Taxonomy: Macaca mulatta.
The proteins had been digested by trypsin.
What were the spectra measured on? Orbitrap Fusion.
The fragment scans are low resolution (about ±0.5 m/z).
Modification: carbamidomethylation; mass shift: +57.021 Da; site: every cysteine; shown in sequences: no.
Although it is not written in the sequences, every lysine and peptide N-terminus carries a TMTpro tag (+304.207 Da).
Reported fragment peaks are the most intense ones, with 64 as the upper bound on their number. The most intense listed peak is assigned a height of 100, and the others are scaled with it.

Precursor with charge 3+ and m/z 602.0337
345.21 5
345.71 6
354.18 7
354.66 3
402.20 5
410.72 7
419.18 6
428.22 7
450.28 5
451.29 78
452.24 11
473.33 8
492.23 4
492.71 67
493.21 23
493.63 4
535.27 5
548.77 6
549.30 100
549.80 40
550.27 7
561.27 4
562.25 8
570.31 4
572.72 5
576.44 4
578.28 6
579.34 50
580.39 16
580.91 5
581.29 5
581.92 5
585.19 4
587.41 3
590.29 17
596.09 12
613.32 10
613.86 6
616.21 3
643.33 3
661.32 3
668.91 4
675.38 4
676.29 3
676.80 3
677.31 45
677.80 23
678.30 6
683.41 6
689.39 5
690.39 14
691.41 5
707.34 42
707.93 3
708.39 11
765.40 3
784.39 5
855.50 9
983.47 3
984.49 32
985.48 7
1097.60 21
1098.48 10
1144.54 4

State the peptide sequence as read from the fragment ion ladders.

Precursor at m/z 602.0337 and 3+, hence neutral mass 1803.079 Da.

Starting from water plus a proton (19.018), the y series reads from the C-terminus:
y1 451.29: +432.27 = K(+304.21)
y2 579.34: +128.05 = Q
y3 707.34: +128.00 = Q
Between the last y ion and the whole peptide (MH+): 1096.75 = residues left unassigned

With a proton (1.007) as the starting point, the b ladder from the N-terminus reads:
b1 402.20: +401.19 = P with the terminal +304.21
b2 473.33: +71.13 = A
b3 570.31: +96.98 = P
b4 683.41: +113.10 = L/I
b5 784.39: +100.98 = T
b6 855.50: +71.11 = A
b7 984.49: +128.99 = E
b8 1097.60: +113.11 = L/I
From the last b ion to the whole peptide (MH+ - H2O): 688.48 = residues left unassigned

The spectrum matches PAPLTAEIQQK, whose calculated mass is 1803.075 Da. The masses do not tell L from I, so that choice is not read from the ladders.

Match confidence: 99%
Marked peaks:
451.29,y1
579.34,y2
707.34,y3
354.18,y3²⁺
410.72,y4²⁺
402.20,b1
473.33,b2
570.31,b3
683.41,b4
784.39,b5
855.50,b6
428.22,b6²⁺
984.49,b7
492.71,b7²⁺
1097.60,b8
549.30,b8²⁺
613.32,b9²⁺
677.31,b10²⁺
689.39,y3-H2O
690.39,y3-NH3
596.09,p-H2O³⁺
452.24,y1 iso1
580.39,y2 iso1
691.41,y3-NH3 iso1
985.48,b7 iso1
1098.48,b8 iso1